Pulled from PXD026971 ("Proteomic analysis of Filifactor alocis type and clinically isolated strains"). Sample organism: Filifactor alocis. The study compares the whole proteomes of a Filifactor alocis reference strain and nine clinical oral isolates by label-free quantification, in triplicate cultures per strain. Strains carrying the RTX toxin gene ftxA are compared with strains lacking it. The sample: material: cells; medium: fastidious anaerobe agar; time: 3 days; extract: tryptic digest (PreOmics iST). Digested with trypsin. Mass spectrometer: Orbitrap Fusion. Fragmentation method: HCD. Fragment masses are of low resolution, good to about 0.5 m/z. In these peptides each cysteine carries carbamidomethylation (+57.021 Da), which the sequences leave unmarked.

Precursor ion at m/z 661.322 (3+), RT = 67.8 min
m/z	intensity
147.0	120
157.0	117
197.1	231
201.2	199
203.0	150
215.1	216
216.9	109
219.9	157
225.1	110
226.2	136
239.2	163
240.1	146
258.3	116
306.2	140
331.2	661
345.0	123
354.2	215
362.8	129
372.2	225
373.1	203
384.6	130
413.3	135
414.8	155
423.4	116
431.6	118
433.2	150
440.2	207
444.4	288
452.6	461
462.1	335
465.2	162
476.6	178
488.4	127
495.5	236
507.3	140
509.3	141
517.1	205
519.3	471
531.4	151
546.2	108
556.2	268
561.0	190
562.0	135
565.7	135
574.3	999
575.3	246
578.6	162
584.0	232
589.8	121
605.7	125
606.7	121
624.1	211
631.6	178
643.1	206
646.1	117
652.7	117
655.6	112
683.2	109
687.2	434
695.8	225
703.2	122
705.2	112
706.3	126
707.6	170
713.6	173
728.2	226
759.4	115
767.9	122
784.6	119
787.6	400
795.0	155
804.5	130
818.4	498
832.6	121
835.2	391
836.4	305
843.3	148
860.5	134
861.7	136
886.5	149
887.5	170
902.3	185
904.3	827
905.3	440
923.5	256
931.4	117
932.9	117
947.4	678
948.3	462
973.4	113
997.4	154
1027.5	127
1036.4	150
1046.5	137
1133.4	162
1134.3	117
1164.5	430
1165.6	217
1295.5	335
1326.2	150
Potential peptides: {"HTPEIEQSIEMIGGEPSK": "99%"}
PTMs: none
Formula: C84H136N22O31S
Share of listed intensity explained: 37%
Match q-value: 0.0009
Source protein: N-acetyl-gamma-glutamyl-phosphate reductase (argC, D6GTX7)
Residues: 214-231
Protein's organism: Filifactor alocis
Residues whose order the peaks leave open: H1-E4, I5-E6, I12-G13, G14-E15, P16-S17
Assignments:
147.0  y1
331.2  y3
517.1  y5
687.2  y7
818.4  y8
947.4  y9
759.4  y14^2
465.2  b4
354.2  b6^2
835.2  b7
462.1  b8^2
1164.5  b10
1295.5  b11
556.2  y6-18
904.3  b8-18
574.3  y6 or y11^2
655.6  precursor-18^3
905.3  b8-18 13C
948.3  y9 13C
1165.6  b10 13C